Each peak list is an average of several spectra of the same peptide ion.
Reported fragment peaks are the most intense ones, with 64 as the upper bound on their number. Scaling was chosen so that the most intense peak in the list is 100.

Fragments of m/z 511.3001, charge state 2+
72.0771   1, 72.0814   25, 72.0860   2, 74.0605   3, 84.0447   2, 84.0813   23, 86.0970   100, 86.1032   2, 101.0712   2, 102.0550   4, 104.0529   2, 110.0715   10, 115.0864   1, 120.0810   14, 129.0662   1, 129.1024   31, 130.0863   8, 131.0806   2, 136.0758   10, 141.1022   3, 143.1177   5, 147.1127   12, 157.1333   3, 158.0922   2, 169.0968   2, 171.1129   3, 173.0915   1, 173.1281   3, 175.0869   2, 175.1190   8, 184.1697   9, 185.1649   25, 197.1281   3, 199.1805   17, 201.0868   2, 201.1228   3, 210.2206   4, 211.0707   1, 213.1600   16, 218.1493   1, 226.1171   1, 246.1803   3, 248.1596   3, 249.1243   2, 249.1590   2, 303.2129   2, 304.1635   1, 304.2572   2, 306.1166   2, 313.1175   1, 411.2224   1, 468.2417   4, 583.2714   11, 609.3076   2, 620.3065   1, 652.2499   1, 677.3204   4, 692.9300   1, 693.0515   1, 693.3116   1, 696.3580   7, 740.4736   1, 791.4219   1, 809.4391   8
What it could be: {"VLLIN(+0.98)GYTK": "99%"}
PTMs: deamidation on N5 | Elemental formula: C48H80N10O14 | Theoretical neutral mass: 1020.5855 Da | Share of listed intensity explained: 67% | Cleavages seen: 7 of 8 | Order taken from the database: V1-L2
Fragment matches: 86.0970 (Imm-L/I), 129.1024 (y1-H2O), 72.0814 (Imm-V), 185.1649 (a2), 84.0813 (Imm-K-NH3), 213.1600 (b2), 147.1127 (y1), 583.2714 (y5), 136.0758 (Imm-Y), 130.0863 (y1-NH3), 809.4391 (y7), 696.3580 (y6), 468.2417 (y4), 248.1596 (y2), 74.0605 (Imm-T), 411.2224 (y3), 791.4219 (y7-H2O)

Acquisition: Species sampled: Escherichia coli. Note that fragmentation was by HCD.